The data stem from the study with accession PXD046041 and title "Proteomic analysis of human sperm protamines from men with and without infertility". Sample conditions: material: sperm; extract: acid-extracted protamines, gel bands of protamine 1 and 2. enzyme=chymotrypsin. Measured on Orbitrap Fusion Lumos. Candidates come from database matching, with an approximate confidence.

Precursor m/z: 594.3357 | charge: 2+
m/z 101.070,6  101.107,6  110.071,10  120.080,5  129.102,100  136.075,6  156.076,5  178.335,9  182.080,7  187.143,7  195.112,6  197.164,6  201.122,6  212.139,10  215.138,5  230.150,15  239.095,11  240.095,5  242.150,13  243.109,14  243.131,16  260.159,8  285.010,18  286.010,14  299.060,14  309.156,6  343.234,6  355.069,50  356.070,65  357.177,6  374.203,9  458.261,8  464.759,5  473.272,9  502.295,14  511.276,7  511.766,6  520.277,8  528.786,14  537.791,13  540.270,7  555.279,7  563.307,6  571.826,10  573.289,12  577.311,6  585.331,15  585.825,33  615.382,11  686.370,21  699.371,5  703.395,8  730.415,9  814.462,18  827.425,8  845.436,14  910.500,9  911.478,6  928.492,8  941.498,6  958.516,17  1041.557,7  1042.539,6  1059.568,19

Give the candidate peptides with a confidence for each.
#1 KTIDDLKNQI | 0.99

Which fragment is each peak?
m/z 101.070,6 [imm Q]  101.107,6 [a1]  110.071,10 [none]  120.080,5 [none]  129.102,100 [none]  136.075,6 [none]  156.076,5 [none]  178.335,9 [none]  182.080,7 [none]  187.143,7 [internal-TI-CO]  195.112,6 [none]  197.164,6 [none]  201.122,6 [none]  212.139,10 [b2-H2O]  215.138,5 [internal-TI]  230.150,15 [b2]  239.095,11 [none]  240.095,5 [none]  242.150,13 [y2-H2O]  243.109,14 [internal-NQ]  243.131,16 [y2-NH3]  260.159,8 [y2]  285.010,18 [none]  286.010,14 [none]  299.060,14 [none]  309.156,6 [none]  343.234,6 [b3]  355.069,50 [none]  356.070,65 [none]  357.177,6 [y3-NH3]  374.203,9 [y3]  458.261,8 [b4]  464.759,5 [b8++]  473.272,9 [none]  502.295,14 [y4]  511.276,7 [none]  511.766,6 [none]  520.277,8 [b9-NH3++]  528.786,14 [b9++]  537.791,13 [none]  540.270,7 [none]  555.279,7 [b5-H2O]  563.307,6 [none]  571.826,10 [none]  573.289,12 [b5]  577.311,6 [none]  585.331,15 [precursor-H2O++]  585.825,33 [precursor-NH3++]  615.382,11 [y5]  686.370,21 [b6]  699.371,5 [none]  703.395,8 [none]  730.415,9 [y6]  814.462,18 [b7]  827.425,8 [y7-H2O]  845.436,14 [y7]  910.500,9 [b8-H2O]  911.478,6 [b8-NH3]  928.492,8 [none]  941.498,6 [y8-NH3]  958.516,17 [y8]  1041.557,7 [y9-H2O]  1042.539,6 [y9-NH3]  1059.568,19 [y9]

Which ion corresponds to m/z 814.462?
The peak at m/z 814.462 is the ion b7, which here means the first 7 residues (KTIDDLK), charge 1+.

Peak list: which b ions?
b2, b3, b4, b5, b6, b7, b8 and b9.

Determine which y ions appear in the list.
y2, y3, y4, y5, y6, y7, y8 and y9.